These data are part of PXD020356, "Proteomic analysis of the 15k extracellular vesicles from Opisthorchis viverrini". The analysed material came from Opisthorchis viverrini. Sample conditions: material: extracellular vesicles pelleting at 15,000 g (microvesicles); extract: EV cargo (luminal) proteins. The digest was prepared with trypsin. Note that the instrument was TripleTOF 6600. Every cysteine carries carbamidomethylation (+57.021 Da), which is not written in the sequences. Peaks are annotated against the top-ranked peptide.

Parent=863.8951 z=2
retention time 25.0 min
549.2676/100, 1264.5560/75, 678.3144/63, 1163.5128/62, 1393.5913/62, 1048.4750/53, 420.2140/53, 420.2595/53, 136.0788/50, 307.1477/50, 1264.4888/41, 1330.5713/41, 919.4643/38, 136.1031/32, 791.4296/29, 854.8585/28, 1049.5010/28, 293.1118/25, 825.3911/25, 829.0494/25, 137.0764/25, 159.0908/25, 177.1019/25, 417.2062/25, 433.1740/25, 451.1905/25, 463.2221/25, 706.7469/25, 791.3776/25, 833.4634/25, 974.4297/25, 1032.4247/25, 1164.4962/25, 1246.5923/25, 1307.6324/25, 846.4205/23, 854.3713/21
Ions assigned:
m/z 307.1477: y2
m/z 549.2676: y4
m/z 678.3144: y5
m/z 919.4643: y7
m/z 1163.5128: y9
m/z 1264.5560: y10
m/z 1393.5913: y11
m/z 463.2221: b4
Best candidate: LGYETDEQLEELCK
Match confidence: very strong
Mods: only the fixed ones; Mass error: -0.6 ppm; Explained intensity: 35%; Protein match: Eukaryotic translation initiation factor 2 subunit 1 (T265_03124, A0A074ZTR9); Taxon: Opisthorchis viverrini; Precursor neutral mass: 1725.776 Da; Order not shown by the fragments: L1-Y3, D6-E7, Q8-L9, E11-L12, C13-K14